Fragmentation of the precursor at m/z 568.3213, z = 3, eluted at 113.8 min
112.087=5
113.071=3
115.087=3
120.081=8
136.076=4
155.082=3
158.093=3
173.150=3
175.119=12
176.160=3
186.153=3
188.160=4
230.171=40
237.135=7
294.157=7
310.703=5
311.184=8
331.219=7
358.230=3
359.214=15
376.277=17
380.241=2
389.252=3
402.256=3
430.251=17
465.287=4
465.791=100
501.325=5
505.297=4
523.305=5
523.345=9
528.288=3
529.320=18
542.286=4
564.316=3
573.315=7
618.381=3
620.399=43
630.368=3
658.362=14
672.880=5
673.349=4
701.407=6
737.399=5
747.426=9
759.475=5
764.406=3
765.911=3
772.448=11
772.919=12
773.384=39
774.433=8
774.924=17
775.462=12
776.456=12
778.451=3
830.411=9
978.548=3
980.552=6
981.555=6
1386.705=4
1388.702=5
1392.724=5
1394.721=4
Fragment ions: 376.277 (y1 +K[+229.1629]), 523.345 (y2 +F), 620.399 (y3 +P), 310.703 (y3 2+), 465.791 (y6 2+ +GPR), 523.305 (y7 2+ +D), 672.880 (y10 2+ +AVE), 359.214 (b1 +[+229.1629]-E), 430.251 (b2 +A), 529.320 (b3 +V), 658.362 (b4 +E), 773.384 (b5 +D), 830.411 (b6 +G), 542.286 (b8 2+ +PR), 759.475 (y4-NH3), 380.241 (y4-NH3 2+), 331.219 (a1), 402.256 (a2), 501.325 (a3), 630.368 (a4), 155.082 (GP internal), 311.184 (GPR internal), 112.087 (imm R-NH3), 120.081 (imm F), 230.171 (cleaved tag)
Interpretation: [+229.1629]-EAVEDGPRPFK[+229.1629], 99%
Modifications: a TMT 6/10/11-plex tag on the N-terminus and a TMT 6/10/11-plex tag on K11; Chemical formula: C71[13C]8H125N17[15N]2O22; Calculated monoisotopic mass: 1701.9456 Da; Precursor mass error: -2.0 ppm; Matched intensity: 64%; Backbone bonds with an ion: 9 of 10; Source protein: Large ribosomal subunit protein uL18 (RPL5, P26321); Location: 133-143; Cleavage: one end was not made by the enzyme

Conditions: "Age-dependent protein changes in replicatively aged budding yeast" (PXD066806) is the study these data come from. The sample was taken from Saccharomyces cerevisiae. The sample: strain: BY4743 (diploid); material: isolated nuclei. Proteolysis: trypsin. Instrument = Q Exactive.